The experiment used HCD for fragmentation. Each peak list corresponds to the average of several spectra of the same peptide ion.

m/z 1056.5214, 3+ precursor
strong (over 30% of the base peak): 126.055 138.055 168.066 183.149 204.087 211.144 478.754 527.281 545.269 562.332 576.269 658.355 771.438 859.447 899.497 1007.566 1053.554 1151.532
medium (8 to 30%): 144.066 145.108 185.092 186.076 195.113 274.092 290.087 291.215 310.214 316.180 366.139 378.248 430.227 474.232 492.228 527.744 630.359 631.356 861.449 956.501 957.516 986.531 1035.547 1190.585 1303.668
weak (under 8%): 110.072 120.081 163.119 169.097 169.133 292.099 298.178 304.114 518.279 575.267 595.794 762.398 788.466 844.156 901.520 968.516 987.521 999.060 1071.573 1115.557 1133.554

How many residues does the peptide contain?
27 residues.

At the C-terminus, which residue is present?
Lysine [K].

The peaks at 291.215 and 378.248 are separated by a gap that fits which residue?
The peaks are 87.033 apart, matching serine (S) with residue mass 87.032.

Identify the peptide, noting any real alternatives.
(+144.10)-EAEALLQSM(+15.99)GLTTDSPIVPPPMS(+79.97)PSSK(+144.10) - secure

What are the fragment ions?
whole tag = 145.108; internal PI-CO = 183.149; internal SP = 185.092; internal PP = 195.113; internal PI = 211.144; y1 = 291.215; internal SM(+15.99)G = 292.099; internal SPI = 298.178; internal TDS = 304.114; internal PIV = 310.214; y5-H3PO4^2 = 316.180; y2 = 378.248; y7-H3PO4^2 = 430.227; b3 = 474.232; y8-H3PO4^2 = 478.754; y9-H3PO4^2 = 527.281; y8^2 = 527.744; b4 = 545.269; y4 = 562.332; y9^2 = 576.269; a5 = 630.359; y5-H3PO4 = 631.356; b5 = 658.355; y6-H3PO4 = 762.398; b6 = 771.438; y7-H3PO4 = 859.447; b7 = 899.497; y8-H3PO4 = 956.501; y8-H3PO4+i = 957.516; b8-H2O = 968.516; b8 = 986.531; b8+i = 987.521; y9-H3PO4 = 1053.554; b9-H2O = 1115.557; y9 = 1151.532; b10 = 1190.585; b11 = 1303.668